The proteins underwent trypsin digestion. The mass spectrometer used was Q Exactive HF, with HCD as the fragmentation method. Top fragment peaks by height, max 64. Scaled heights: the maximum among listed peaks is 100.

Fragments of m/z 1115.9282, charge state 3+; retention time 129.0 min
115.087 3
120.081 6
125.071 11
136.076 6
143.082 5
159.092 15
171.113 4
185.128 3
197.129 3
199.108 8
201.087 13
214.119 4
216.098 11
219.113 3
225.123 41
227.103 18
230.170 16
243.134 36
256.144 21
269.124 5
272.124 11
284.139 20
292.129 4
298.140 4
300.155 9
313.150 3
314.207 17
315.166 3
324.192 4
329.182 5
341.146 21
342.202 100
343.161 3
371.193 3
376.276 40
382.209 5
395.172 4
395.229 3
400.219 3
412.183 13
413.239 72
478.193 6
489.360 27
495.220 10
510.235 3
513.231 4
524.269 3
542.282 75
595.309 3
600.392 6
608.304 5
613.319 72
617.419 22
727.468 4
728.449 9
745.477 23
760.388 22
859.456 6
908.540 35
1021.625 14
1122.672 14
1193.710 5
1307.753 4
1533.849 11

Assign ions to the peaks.
115.087 = int AA-CO | 120.081 = imm(F) | 136.076 = imm(Y) | 143.082 = int AA | 159.092 = imm(W) | 171.113 = int VA | 185.128 = int IA | 199.108 = int EP-CO | 201.087 = int AE | 214.119 = int AAA | 216.098 = int SQ | 219.113 = int AF | 225.123 = b2-H2O+ | 227.103 = int EP | 230.170 = cleaved tag | 243.134 = b2+ | 256.144 = int PW-CO | 272.124 = int AEA | 284.139 = int PW | 292.129 = int YQ | 298.140 = int AEP | 300.155 = int VAE | 314.207 = a3+ | 315.166 = int VSQ | 324.192 = b3-H2O+ | 329.182 = int SQI | 341.146 = int PEN | 342.202 = b3+ | 343.161 = int AAAE | 371.193 = int VAEA | 376.276 = y1+ | 395.229 = b4-H2O+ | 400.219 = int SQIA | 412.183 = int PENA | 413.239 = b4+ | 489.360 = y2+ | 510.235 = int EPWP | 513.231 = int PENAT | 524.269 = b5-H2O+ | 542.282 = b5+ | 595.309 = b6-H2O+ | 600.392 = y3-NH3+ | 613.319 = b6+ | 617.419 = y3+ | 727.468 = y4-H2O+ | 728.449 = y4-NH3+ | 745.477 = y4+ | 760.388 = b7+ | 859.456 = b8+ | 908.540 = y5+ | 1021.625 = y6+ | 1122.672 = y7+ | 1193.710 = y8+ | 1307.753 = y9+ | 1533.849 = y11+

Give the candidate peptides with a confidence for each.
(ac)-SLVAEAFVSQIAAAEPWPENATLYQQLK(tmt)
Match probability: 99%

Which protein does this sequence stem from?
Metaxin-2 (MTX2, O75431), residues 2 to 29.